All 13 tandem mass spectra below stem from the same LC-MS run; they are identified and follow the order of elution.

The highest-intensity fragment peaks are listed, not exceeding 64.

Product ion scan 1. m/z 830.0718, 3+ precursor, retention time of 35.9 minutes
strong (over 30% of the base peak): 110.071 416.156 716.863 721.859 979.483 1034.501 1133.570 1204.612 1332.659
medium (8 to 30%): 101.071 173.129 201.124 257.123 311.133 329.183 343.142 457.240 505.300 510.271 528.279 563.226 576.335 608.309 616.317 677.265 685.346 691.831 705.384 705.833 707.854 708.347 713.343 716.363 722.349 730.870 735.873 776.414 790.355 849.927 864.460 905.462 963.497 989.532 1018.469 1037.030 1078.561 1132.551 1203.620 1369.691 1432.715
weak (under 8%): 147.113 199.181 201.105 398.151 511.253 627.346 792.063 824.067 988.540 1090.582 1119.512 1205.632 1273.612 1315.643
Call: DYHFNIIDTPGHVDFTVEVNR
Certainty: 99%
Formula: C112H162N30O35; Mass error: +4.7 ppm; Taxon: Cellulophaga lytica
Marked peaks:
y(7): 864.460
y(8): 979.483
y(9): 1078.561
y(10)++: 608.309
y(12): 1369.691
y(12)++: 685.346
y(13)++: 735.873
y(15)++: 849.927
y(17)++: 963.497
y(18)++: 1037.030
b(3): 416.156
b(4): 563.226
b(5): 677.265
b(6): 790.355
b(8): 1018.469
b(9): 1119.512
b(12)++: 705.833
b(3)-H2O: 398.151
prec-H2O+++: 824.067
H immonium: 110.071
Likely co-fragmented peptide: SIQQAVEEAEATSGLK, 2+, precursor 830.92. Ions: y(1) 147.113, b(2) 201.124, b(3) 329.183, b(4) 457.240, y(5) 505.300, b(5) 528.279, y(6) 576.335, b(6) 627.346, y(7) 705.384, y(8) 776.414, y(9) 905.462, y(10) 1034.501, y(11) 1133.570, y(12) 1204.612, y(13) 1332.659

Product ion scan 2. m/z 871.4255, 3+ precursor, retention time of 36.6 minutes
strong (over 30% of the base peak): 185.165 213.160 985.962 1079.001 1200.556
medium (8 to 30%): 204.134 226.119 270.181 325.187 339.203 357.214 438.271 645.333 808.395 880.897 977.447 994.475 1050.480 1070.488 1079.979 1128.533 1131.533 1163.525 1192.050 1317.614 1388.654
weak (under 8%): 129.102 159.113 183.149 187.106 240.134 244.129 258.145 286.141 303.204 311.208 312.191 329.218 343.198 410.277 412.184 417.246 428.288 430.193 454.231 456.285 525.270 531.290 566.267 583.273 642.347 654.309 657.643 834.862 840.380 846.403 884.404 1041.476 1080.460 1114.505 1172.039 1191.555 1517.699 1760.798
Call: VLGSVGEPINEEAWHWYNNNVGK
Certainty: 99%
Formula: C118H170N32O36; Mass error: +3.5 ppm; Taxon: Cellulophaga lytica
Marked peaks:
y(2): 204.134
y(3): 303.204
y(4): 417.246
y(5): 531.290
y(6): 645.333
y(7): 808.395
y(8): 994.475
y(9): 1131.533
y(9)++: 566.267
y(10): 1317.614
y(11): 1388.654
y(12): 1517.699
y(14)++: 880.897
y(16)++: 985.962
y(17)++: 1050.480
y(18)++: 1079.001
y(19)++: 1128.533
y(20)++: 1172.039
y(21)++: 1200.556
b(2): 213.160
b(3): 270.181
b(4): 357.214
b(5): 456.285
b(7): 642.347
y(1)-H2O: 129.102
y(2)-NH3: 187.106
y(8)-NH3: 977.447
y(9)-NH3: 1114.505
y(18)-NH3++: 1070.488
y(20)-NH3++: 1163.525
y(21)-H2O++: 1191.555
y(21)-NH3++: 1192.050
b(4)-H2O: 339.203
b(5)-H2O: 438.271
a(2): 185.165
a(4): 329.218
a(5): 428.288
internal GSV-H2O: 226.119
internal LGS-H2O: 240.134
internal GSV: 244.129
internal LGS: 258.145
internal VGE: 286.141
internal PIN: 325.187
internal EPIN: 454.231
internal PINEE: 583.273
internal PINEEA: 654.309

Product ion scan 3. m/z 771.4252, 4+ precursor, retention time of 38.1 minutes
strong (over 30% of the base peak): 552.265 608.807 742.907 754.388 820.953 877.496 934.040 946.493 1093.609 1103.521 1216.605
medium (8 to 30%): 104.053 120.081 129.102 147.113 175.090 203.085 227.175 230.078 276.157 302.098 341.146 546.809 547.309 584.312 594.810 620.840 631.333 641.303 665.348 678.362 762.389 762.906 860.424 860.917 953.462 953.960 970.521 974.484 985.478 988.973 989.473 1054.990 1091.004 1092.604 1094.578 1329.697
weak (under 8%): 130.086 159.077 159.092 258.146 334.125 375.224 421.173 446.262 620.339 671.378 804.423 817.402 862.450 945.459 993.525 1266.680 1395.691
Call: SAGLSKSDIDEIILVGGSTRIPAVQEAVEK
Certainty: 90%
Formula: C133H228N36O47; Mass error: +5.2 ppm; Taxon: Cellulophaga lytica
Marked peaks:
y(1): 147.113
y(2): 276.157
y(3): 375.224
y(4): 446.262
y(9): 970.521
y(14)++: 742.907
y(16)++: 820.953
y(17)++: 877.496
y(18)++: 934.040
b(2): 159.077
b(10): 974.484
b(11): 1103.521
b(11)++: 552.265
b(12): 1216.605
b(12)++: 608.807
b(13): 1329.697
b(13)++: 665.348
y(1)-H2O: 129.102
y(1)-NH3: 130.086
y(2)-H2O: 258.146
b(15)-NH3++: 762.906
internal II: 227.175

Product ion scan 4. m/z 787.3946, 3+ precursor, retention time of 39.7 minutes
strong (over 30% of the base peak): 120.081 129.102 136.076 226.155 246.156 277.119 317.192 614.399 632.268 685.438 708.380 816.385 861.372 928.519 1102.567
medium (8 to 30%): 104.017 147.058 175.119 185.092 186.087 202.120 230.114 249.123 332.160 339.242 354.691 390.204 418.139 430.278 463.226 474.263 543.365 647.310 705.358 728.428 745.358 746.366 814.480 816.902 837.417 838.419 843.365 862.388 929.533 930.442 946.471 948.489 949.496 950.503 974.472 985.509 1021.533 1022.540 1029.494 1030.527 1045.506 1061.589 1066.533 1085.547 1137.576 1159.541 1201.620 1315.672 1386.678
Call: QTPGFSGADIANVC[+71.0371]NEAALIAAR
Certainty: 90%
Taxon: Cellulophaga lytica
Marked peaks:
y(1): 175.119
y(2): 246.156
y(3): 317.192
y(4): 430.278
y(5): 543.365
y(6): 614.399
y(7): 685.438
y(8): 814.480
y(9): 928.519
y(10): 1102.567
y(11): 1201.620
y(12): 1315.672
b(2): 230.114
b(9): 861.372
b(10): 974.472
b(11): 1045.506
b(12): 1159.541
y(10)-NH3: 1085.547
b(9)-H2O: 843.365
a(2): 202.120
internal AN: 186.087
internal C[+71.0371]NE: 418.139
F immonium: 120.081

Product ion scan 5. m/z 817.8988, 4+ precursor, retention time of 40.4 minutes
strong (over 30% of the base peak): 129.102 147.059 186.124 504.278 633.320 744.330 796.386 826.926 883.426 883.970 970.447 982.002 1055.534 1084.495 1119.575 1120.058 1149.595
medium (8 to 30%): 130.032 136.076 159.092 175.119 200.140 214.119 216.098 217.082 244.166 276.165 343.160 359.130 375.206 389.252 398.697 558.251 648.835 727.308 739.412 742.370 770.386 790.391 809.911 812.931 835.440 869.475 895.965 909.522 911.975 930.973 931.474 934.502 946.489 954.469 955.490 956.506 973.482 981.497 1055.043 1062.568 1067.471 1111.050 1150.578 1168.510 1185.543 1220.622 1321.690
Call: AKENDWPLKVDWGLIGSC[+71.0371]TNSSYEDLTR
Certainty: 90%
Taxon: Cellulophaga lytica
Marked peaks:
y(1): 175.119
y(2): 276.165
y(3): 389.252
y(4): 504.278
y(5): 633.320
y(6): 796.386
y(6)++: 398.697
y(7): 883.426
y(8): 970.447
y(9): 1084.495
y(10): 1185.543
b(2): 200.140
b(5): 558.251
b(6): 744.330
b(8): 954.469
b(11)++: 648.835
b(13)++: 770.386
b(14)++: 826.926
b(16)++: 911.975
b(17)++: 955.490
y(3)-H2O++: 186.124
y(9)-NH3: 1067.471
y(10)-NH3: 1168.510
b(6)-NH3: 727.308
b(17)-H2O++: 946.489
internal TN: 216.098
internal PLKVDW: 739.412
Y immonium: 136.076
W immonium: 159.092

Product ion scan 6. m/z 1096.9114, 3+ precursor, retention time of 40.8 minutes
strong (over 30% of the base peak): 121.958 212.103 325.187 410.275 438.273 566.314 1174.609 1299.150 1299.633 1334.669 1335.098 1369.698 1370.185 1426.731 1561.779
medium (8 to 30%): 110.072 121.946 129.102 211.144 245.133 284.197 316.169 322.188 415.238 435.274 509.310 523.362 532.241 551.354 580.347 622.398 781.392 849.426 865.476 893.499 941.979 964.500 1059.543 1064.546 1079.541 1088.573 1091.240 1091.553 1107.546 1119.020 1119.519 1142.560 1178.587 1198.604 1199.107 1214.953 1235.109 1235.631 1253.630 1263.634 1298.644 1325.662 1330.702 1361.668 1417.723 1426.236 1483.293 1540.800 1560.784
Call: IPNIIAAAEITNADAIHPGYGFLSENSKFSK
Certainty: 90%
Formula: C149H230N38O46; Mass error: +9.0 ppm; Taxon: Cellulophaga lytica
Marked peaks:
y(4): 509.310
y(14): 1560.784
y(15)++: 849.426
y(20)++: 1091.553
y(22)++: 1198.604
y(24)++: 1298.644
y(26)++: 1369.698
y(27)++: 1426.236
b(2): 211.144
b(3): 325.187
b(4): 438.273
b(5): 551.354
b(6): 622.398
b(9): 893.499
y(1)-H2O: 129.102
y(25)-NH3++: 1325.662
y(27)-NH3++: 1417.723
a(4): 410.275
a(5): 523.362
prec-NH3+++: 1091.240
internal AIH: 322.188
internal PNIIAA: 580.347
H immonium: 110.072
y(22)++ isotope: 1199.107
y(14) isotope: 1561.779

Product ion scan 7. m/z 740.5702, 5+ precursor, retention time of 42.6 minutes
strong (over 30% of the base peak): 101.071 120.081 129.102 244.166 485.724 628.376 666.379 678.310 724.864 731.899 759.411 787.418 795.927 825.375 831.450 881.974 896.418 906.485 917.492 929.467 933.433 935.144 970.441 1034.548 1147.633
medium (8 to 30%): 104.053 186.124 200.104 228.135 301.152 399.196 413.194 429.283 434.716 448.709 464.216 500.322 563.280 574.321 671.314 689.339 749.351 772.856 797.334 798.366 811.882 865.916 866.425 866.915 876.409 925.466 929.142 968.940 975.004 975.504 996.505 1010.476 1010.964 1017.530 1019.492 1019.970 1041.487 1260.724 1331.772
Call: GKDYVDFAPDRIAC[+71.0371]QDATAQMALLQFMQAGKPK
Certainty: 90%
Taxon: Cellulophaga lytica
Marked peaks:
y(2): 244.166
y(4): 429.283
y(5): 500.322
y(6): 628.376
y(7): 759.411
y(8): 906.485
y(9): 1034.548
y(10): 1147.633
y(10)++: 574.321
y(11): 1260.724
y(12): 1331.772
y(12)++: 666.379
y(13)++: 731.899
y(14)++: 795.927
y(15)++: 831.450
y(16)++: 881.974
y(17)++: 917.492
y(18)++: 975.004
y(25)+++: 935.144
b(2): 186.124
b(3): 301.152
b(4): 464.216
b(5): 563.280
b(6): 678.310
b(7): 825.375
b(7)++: 413.194
b(8): 896.418
b(8)++: 448.709
b(12)++: 689.339
b(13)++: 724.864
b(14)++: 811.882
b(16)++: 933.433
b(17)++: 968.940
y(1)-H2O: 129.102
y(9)-NH3: 1017.530
y(14)-NH3++: 787.418
b(15)-H2O++: 866.915
b(18)-H2O++: 1010.476
b(18)-NH3++: 1010.964
prec++++: 925.466
internal AQ: 200.104
Q immonium: 101.071
M immonium: 104.053
F immonium: 120.081
y(18)++ isotope: 975.504

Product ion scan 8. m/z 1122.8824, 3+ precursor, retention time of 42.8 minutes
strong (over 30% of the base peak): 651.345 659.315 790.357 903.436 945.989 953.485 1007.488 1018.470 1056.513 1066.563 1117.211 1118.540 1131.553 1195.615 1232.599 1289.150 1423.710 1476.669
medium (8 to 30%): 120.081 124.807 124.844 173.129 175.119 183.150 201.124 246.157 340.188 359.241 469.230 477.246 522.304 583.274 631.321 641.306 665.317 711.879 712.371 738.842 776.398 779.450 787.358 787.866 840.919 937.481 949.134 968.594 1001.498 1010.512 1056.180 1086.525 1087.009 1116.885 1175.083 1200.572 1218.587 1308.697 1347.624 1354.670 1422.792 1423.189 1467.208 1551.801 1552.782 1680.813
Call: SLFSSHMIDLSEEPIEENIEIC[+71.0371]KEYLAR
Certainty: 90%
Taxon: Cellulophaga lytica
Marked peaks:
y(1): 175.119
y(2): 246.157
y(3): 359.241
y(4): 522.304
y(5): 651.345
y(6): 779.450
y(7): 953.485
y(7)++: 477.246
y(8): 1066.563
y(9): 1195.615
y(10): 1308.697
y(11)++: 711.879
y(12): 1551.801
y(12)++: 776.398
y(13): 1680.813
y(13)++: 840.919
y(15)++: 945.989
y(16)++: 1010.512
y(18)++: 1118.540
y(19)++: 1175.083
y(20)++: 1232.599
y(21)++: 1289.150
y(22)++: 1354.670
y(26)+++: 1056.180
b(2): 201.124
b(6): 659.315
b(7): 790.357
b(8): 903.436
b(9): 1018.470
b(10): 1131.553
b(11): 1218.587
b(12): 1347.624
b(13): 1476.669
b(13)++: 738.842
b(14)++: 787.358
b(19)++: 1086.525
b(24)++: 1423.189
y(15)-NH3++: 937.481
y(16)-H2O++: 1001.498
b(6)-H2O: 641.306
b(11)-H2O: 1200.572
b(12)-H2O++: 665.317
a(2): 173.129
a(6): 631.321
prec-H2O+++: 1116.885
prec-NH3+++: 1117.211
internal EPI: 340.188
internal EEPI: 469.230
internal PIEEN: 583.274
F immonium: 120.081
b(14)++ isotope: 787.866
y(26)+++ isotope: 1056.513

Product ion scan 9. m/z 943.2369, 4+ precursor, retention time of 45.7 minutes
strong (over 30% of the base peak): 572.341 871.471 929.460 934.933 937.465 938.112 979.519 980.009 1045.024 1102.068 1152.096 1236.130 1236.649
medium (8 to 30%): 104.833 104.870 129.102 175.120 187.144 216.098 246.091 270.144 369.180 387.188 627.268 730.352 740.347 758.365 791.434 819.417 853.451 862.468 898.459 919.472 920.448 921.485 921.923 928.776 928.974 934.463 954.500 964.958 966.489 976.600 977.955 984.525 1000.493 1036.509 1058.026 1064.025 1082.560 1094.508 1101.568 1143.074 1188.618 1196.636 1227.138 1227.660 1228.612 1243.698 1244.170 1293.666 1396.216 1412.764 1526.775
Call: EDGIETILINSNPATIMTDPTMADHIYLKPLNTK
Certainty: 90%
Formula: C165H269N41O55S2; Mass error: +6.1 ppm; Taxon: Cellulophaga lytica
Marked peaks:
y(5): 572.341
y(8): 976.600
y(12): 1412.764
y(15)++: 871.471
y(16)++: 928.974
y(17)++: 979.519
y(18)++: 1045.024
y(19)++: 1101.568
y(20)++: 1152.096
y(22)++: 1236.130
y(25)+++: 929.460
b(7): 758.365
b(9): 984.525
y(1)-H2O: 129.102
y(13)-NH3: 1526.775
y(15)-H2O++: 862.468
y(18)-NH3++: 1036.509
y(20)-H2O++: 1143.074
y(22)-H2O++: 1227.138
b(6)-H2O: 627.268
b(7)-H2O: 740.347
internal NT: 216.098
internal PAT: 270.144
y(19)++ isotope: 1102.068

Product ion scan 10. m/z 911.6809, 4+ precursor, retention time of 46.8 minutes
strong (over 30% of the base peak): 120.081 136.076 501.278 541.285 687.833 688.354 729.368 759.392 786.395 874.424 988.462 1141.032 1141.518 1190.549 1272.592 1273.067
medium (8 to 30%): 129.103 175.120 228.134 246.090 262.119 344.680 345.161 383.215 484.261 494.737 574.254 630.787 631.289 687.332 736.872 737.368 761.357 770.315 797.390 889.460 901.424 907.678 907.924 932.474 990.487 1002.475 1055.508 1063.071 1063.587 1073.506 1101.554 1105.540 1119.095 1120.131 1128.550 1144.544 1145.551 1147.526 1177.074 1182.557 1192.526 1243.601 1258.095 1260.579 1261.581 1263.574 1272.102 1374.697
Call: FNAEEEKGGDDFAEQLSKLGDVYINDAFGTAHR
Certainty: 90%
Formula: C159H235N43O56; Mass error: +2.3 ppm; Taxon: Cellulophaga lytica
Marked peaks:
y(1): 175.120
y(3): 383.215
y(4): 484.261
y(5): 541.285
y(6): 688.354
y(6)++: 344.680
y(7): 759.392
y(8): 874.424
y(9): 988.462
y(9)++: 494.737
y(10): 1101.554
y(17)++: 932.474
b(2): 262.119
b(14)++: 770.315
b(21)++: 1141.032
b(22)++: 1190.549
b(23)++: 1272.102
b(23)-NH3++: 1263.574
internal IN: 228.134
F immonium: 120.081
Y immonium: 136.076

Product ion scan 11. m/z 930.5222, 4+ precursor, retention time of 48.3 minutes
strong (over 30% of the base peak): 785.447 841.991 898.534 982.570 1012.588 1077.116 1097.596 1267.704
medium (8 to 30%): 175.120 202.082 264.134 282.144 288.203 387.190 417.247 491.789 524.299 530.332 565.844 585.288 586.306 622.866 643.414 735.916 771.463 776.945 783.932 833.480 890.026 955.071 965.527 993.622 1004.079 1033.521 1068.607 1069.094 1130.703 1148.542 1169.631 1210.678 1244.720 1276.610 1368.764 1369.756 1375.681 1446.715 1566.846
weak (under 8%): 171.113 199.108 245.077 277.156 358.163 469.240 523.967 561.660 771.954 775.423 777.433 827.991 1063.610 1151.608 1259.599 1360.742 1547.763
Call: QRVGLAAALLHNPEVLILDEPTTGLDPNQLLEIR
Certainty: 99%
Formula: C165H276N46O51; Mass error: +4.8 ppm; Taxon: Cellulophaga lytica
Marked peaks:
y(1): 175.120
y(2): 288.203
y(3): 417.247
y(4): 530.332
y(5): 643.414
y(8): 982.570
y(8)++: 491.789
y(9): 1097.596
y(10): 1210.678
y(11): 1267.704
y(12): 1368.764
y(14): 1566.846
y(14)++: 783.932
b(10): 993.622
b(11)++: 565.844
b(12): 1244.720
b(12)++: 622.866
b(14)++: 735.916
b(15)++: 785.447
b(15)+++: 523.967
b(16)++: 841.991
b(16)+++: 561.660
b(17)++: 898.534
b(18)++: 955.071
b(19)++: 1012.588
b(20)++: 1077.116
y(14)-NH3++: 775.423
b(16)-NH3++: 833.480
b(17)-NH3++: 890.026
b(19)-NH3++: 1004.079
b(26)-NH3++: 1360.742
internal GL: 171.113
internal PT: 199.108
internal DE: 245.077
internal LDE: 358.163
internal TGLD: 387.190
internal PTTGLD: 585.288
b(15)+++ isotope: 524.299
Likely co-fragmented peptide: SNITAVQDPIWDLMMK, 2+, precursor 931.46. Ions: b(2) 202.082, y(8) 1033.521, y(10) 1276.610, y(11) 1375.681, y(12) 1446.715, y(13) 1547.763

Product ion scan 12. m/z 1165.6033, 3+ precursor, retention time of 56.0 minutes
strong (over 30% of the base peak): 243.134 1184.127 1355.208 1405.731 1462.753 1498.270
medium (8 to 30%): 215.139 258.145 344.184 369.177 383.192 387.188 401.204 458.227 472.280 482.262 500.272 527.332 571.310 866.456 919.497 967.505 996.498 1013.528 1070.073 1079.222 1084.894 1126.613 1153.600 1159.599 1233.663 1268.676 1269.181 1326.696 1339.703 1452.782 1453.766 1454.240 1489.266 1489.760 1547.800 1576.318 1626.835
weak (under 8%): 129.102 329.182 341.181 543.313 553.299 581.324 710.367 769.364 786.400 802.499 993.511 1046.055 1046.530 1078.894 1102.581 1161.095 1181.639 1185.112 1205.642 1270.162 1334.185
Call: IETGVANTGDAVDIIGMGAEKLASTITGVEMFRK
Certainty: 99%
Formula: C150H252N40O51S2; Mass error: +2.4 ppm; Taxon: Cellulophaga lytica
Marked peaks:
y(4): 581.324
y(5): 710.367
y(7): 866.456
y(8): 967.505
y(10): 1181.639
y(11): 1268.676
y(12): 1339.703
y(13): 1452.782
y(17)++: 919.497
y(19)++: 1013.528
y(20)++: 1070.073
y(21)++: 1126.613
y(22)++: 1184.127
y(23)++: 1233.663
y(24)++: 1269.181
y(25)++: 1326.696
y(26)++: 1355.208
y(27)++: 1405.731
y(28)++: 1462.753
y(29)++: 1498.270
y(30)++: 1547.800
y(31)++: 1576.318
y(32)++: 1626.835
y(32)+++: 1084.894
b(2): 243.134
b(3): 344.184
b(4): 401.204
b(5): 500.272
b(6): 571.310
b(8): 786.400
y(1)-H2O: 129.102
y(28)-NH3++: 1454.240
y(29)-H2O++: 1489.266
y(29)-NH3++: 1489.760
b(4)-H2O: 383.192
b(5)-H2O: 482.262
b(6)-H2O: 553.299
a(2): 215.139
a(5): 472.280
a(6): 543.313
prec-H2O+++: 1159.599
internal EK: 258.145
internal AEK: 329.182
internal ETGV: 387.188

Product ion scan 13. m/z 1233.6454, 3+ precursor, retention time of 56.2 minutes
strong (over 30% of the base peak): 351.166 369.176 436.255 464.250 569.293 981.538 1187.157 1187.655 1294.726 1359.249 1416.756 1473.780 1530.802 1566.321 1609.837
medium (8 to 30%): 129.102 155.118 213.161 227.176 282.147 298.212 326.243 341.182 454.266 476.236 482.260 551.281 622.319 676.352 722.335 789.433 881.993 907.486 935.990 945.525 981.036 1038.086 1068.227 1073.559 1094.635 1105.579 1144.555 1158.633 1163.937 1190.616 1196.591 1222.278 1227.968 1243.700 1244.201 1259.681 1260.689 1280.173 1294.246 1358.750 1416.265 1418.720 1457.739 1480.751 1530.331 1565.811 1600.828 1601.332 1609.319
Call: [Gln->pyro-Glu]-QVASISANNDETIGELIAQAFGKVGKEGVITVEEAK
Certainty: 90%
Formula: C161H264N42O57; Mass error: +2.5 ppm; Taxon: Cellulophaga lytica
Marked peaks:
y(4): 476.236
y(6): 676.352
y(7): 789.433
y(9): 945.525
y(12): 1259.681
y(13): 1358.750
y(19)++: 981.036
y(22)++: 1158.633
y(23)++: 1187.157
y(24)++: 1243.700
y(27)++: 1416.265
y(30)++: 1565.811
y(31)++: 1609.319
b(3): 282.147
b(4): 369.176
b(5): 482.260
b(6): 569.293
y(1)-H2O: 129.102
y(31)-NH3++: 1600.828
b(4)-H2O: 351.166
b(5)-H2O: 464.250
b(6)-H2O: 551.281
b(7)-H2O: 622.319
a(4): 341.182
a(5): 454.266
prec-NH3+++: 1227.968
internal LIA: 298.212
y(19)++ isotope: 981.538
y(23)++ isotope: 1187.655
y(24)++ isotope: 1244.201
y(12) isotope: 1260.689
y(27)++ isotope: 1416.756
y(31)-NH3++ isotope: 1601.332

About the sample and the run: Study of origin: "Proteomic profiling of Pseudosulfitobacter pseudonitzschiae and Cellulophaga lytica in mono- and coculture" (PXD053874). Species listed for the study: Cellulophaga lytica and Pseudosulfitobacter pseudonitzschiae. The sample was digested using trypsin. These are HCD spectra acquired on Orbitrap Exploris 480.